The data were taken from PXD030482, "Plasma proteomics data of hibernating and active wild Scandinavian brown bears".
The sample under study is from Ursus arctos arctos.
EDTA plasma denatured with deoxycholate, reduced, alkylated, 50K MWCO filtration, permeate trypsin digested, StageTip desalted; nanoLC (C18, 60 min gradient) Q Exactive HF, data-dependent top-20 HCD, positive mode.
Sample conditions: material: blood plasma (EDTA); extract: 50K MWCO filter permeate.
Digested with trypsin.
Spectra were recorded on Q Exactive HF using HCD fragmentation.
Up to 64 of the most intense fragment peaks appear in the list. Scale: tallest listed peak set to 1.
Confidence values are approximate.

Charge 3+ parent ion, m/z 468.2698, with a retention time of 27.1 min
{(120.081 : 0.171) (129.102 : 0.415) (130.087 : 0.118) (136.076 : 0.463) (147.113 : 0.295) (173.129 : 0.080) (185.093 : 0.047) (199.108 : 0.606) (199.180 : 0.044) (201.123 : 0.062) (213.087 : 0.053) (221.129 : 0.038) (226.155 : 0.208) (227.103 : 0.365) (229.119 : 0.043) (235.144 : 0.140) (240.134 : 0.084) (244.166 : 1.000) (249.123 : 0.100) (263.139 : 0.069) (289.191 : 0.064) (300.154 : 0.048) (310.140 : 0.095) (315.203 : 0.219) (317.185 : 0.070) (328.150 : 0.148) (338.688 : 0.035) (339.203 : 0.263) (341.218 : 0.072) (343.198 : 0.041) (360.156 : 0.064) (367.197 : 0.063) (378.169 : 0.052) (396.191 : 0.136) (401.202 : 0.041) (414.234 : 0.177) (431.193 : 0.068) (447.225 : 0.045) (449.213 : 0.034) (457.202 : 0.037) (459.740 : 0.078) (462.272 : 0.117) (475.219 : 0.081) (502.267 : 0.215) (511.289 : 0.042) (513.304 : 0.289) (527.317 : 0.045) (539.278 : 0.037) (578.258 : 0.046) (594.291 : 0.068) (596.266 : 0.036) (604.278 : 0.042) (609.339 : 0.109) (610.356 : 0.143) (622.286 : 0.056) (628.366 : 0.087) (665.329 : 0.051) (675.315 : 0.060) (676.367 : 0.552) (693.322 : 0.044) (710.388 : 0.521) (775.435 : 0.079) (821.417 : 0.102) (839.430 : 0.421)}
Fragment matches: 147.113 is y1; 414.234 is y4; 513.304 is y5; 676.367 is y6; 338.688 is y6²⁺; 775.435 is y7; 343.198 is b3; 527.317 is b5; 628.366 is b6; 129.102 is y1-H2O; 130.087 is y1-NH3; 199.108 is y4-NH3²⁺; 610.356 is b6-H2O; 315.203 is a3; 300.154 is DLA internal; 360.156 is YVD(-18.01) internal; 367.197 is VD(-18.01)AV internal; 401.202 is DLAT internal; 431.193 is YVD(-18.01)A internal; 136.076 is immonium Y
Best match: VKDLATVYVD(-18.01)AVK 85%
Mods: dehydration on D10
Precursor mass error: +0.6 ppm
Matched intensity: 41%
Bonds covered: 7 of 12
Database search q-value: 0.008